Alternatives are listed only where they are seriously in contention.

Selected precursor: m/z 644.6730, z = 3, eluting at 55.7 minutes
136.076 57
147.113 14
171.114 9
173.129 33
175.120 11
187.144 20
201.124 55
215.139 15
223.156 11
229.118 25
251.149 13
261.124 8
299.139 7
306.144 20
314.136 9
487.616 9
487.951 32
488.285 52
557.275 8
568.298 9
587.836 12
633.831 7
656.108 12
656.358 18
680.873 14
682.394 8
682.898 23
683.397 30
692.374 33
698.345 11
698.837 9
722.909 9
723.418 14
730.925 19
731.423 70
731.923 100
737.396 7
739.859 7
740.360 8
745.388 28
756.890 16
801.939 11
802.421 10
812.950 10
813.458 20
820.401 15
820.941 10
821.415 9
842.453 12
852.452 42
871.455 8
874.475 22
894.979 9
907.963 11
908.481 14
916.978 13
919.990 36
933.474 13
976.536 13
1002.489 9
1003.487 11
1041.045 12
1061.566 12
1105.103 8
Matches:
1. VETLEADIKEDRLSWK: near certain
Molecular formula: C85H138N22O29
Calculated monoisotopic mass: 1931.0000 Da
Bonds covered: 10 of 15
Neutral mass: 1930.997 Da
Annotation:
201.124 → a2
852.452 → y14²⁺
745.388 → y12²⁺
229.118 → b2
756.890 → b13²⁺
680.873 → y11²⁺
147.113 → y1
916.978 → y15²⁺
933.474 → y7
1061.566 → y8
587.836 → y9²⁺
801.939 → y13²⁺
907.963 → y15-H2O²⁺
871.455 → b8
740.360 → b7-H2O

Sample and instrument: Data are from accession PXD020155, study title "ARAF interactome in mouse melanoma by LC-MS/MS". Organism(s): Mus musculus. Experimental condition: strain: NRAS-mutated mouse melanoma cells; material: cultured melanoma cells; medium: HAM F-12 with 10% fetal bovine serum; extract: anti-ARAF immunoprecipitation, on-bead tryptic digest. The sample was digested using trypsin. MS2 spectra: HCD, acquired on Q Exactive HF-X.